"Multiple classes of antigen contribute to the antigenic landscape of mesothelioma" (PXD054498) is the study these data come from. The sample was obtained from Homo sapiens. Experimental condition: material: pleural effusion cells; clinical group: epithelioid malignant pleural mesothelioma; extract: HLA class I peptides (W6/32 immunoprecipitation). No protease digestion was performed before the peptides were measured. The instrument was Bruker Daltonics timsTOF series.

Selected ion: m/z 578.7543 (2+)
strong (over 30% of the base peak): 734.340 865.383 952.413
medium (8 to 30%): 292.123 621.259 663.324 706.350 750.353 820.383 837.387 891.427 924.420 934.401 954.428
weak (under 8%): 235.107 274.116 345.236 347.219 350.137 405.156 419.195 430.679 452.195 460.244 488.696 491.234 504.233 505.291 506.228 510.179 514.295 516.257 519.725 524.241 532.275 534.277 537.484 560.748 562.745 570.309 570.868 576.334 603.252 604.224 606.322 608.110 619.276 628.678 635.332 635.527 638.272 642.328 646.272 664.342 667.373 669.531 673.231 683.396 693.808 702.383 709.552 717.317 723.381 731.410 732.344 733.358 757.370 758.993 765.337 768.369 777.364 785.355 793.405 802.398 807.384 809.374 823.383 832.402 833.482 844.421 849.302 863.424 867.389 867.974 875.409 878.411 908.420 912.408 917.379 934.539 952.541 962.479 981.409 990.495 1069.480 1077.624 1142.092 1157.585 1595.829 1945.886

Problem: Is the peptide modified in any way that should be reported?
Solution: The answer is no.

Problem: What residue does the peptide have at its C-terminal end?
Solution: Tryptophan, W.

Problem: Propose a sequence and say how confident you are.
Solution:
  SDFRDLMSW (confidence 0.99)

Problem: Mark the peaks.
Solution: 274.116 -> y2-H2O, 292.123 -> y2, 350.137 -> b3, 405.156 -> y3-H2O, 419.195 -> internal DFR, 506.228 -> b4, 516.257 -> internal RDLM, 603.252 -> b5-H2O, 604.224 -> b5-NH3, 621.259 -> b5, 706.350 -> a6, 717.317 -> b6-NH3, 734.340 -> b6, 807.384 -> y6, 837.387 -> a7, 865.383 -> b7, 924.420 -> a8, 934.401 -> b8-H2O, 952.413 -> b8, 954.428 -> y7, 1069.480 -> y8

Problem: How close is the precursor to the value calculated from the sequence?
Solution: The theoretical value, m/z 578.7582, yields a relative error of -6.8 ppm.

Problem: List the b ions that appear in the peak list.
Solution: b3, b4, b5, b6, b7 and b8.